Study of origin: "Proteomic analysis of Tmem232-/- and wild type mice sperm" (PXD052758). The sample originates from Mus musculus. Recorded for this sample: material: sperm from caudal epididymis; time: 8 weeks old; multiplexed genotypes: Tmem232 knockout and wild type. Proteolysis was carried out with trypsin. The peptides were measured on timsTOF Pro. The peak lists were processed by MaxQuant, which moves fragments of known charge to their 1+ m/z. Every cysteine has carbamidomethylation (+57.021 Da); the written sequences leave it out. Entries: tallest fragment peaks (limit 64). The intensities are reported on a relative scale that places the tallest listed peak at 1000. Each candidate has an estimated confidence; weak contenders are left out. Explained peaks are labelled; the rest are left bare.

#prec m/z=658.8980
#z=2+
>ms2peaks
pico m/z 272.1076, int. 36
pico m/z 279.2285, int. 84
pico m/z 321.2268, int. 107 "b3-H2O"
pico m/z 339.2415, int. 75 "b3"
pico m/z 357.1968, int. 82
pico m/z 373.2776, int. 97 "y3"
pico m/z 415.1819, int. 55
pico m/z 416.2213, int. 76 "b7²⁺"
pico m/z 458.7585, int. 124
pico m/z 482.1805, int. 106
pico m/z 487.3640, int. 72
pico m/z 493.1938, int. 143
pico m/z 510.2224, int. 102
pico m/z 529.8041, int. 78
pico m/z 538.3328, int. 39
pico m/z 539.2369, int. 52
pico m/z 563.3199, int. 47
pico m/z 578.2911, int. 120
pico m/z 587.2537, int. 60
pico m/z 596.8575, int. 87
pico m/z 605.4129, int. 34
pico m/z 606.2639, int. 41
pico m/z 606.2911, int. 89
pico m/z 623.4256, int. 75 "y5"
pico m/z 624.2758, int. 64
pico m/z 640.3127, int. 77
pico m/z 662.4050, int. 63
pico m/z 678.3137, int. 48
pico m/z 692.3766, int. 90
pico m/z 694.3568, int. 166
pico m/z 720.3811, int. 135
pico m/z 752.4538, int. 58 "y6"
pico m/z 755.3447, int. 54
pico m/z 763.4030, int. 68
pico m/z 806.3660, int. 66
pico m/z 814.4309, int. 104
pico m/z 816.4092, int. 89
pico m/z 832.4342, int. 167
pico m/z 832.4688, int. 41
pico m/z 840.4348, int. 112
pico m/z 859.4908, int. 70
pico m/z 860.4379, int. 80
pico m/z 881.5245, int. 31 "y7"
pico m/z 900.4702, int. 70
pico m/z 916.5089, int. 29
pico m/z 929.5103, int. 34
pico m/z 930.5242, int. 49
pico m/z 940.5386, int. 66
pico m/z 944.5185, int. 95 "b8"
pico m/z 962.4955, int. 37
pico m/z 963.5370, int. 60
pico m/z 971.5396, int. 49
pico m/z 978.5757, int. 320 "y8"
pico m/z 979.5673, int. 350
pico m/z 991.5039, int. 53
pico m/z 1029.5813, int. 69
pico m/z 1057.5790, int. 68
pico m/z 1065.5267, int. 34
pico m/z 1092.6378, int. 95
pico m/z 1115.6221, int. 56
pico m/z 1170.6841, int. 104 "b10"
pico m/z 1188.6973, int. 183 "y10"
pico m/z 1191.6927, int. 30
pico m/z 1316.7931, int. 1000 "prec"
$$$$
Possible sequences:
  KPIPEEHLILK [very high, 99%]
Elemental formula: C62H105N15O16
Bonds covered: 8 of 10
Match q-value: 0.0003
Source protein: Protein transport protein Sec31A (Sec31a, Q3UPL0)
Residues: 1120-1130
Taxon: Mus musculus
Observed mass: 1315.781 Da
Residues the ladder does not order: P2-I3